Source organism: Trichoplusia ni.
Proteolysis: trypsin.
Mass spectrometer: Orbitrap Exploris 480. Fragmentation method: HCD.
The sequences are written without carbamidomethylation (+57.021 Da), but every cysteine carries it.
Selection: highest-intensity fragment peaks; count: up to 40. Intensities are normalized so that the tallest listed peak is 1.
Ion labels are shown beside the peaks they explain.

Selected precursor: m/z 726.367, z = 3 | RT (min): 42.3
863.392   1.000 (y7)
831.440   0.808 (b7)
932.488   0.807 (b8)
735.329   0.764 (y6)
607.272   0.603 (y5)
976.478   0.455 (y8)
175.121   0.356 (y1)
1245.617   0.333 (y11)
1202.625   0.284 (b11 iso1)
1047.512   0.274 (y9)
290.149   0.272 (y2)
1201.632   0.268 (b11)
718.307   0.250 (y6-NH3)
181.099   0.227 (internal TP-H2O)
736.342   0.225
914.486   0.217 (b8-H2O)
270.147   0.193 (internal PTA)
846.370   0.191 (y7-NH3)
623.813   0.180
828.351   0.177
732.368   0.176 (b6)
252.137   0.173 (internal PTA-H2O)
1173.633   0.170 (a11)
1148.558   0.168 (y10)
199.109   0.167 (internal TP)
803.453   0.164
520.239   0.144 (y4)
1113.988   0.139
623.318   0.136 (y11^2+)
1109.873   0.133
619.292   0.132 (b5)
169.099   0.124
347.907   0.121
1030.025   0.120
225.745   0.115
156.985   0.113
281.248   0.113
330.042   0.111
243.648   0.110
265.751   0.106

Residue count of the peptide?
It has 19 residues.

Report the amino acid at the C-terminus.
That is arginine (R).

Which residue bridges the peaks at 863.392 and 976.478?
The gap comes to 113.086. The residue that fits is leucine or isoleucine (L/I), residue mass 113.084.

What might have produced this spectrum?
- AFDRELVTPTALQQSTEDR (0.99)

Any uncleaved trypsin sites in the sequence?
Cleavage was missed after R4, for a total of 1.

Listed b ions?
b5, b6, b7, b8 and b11.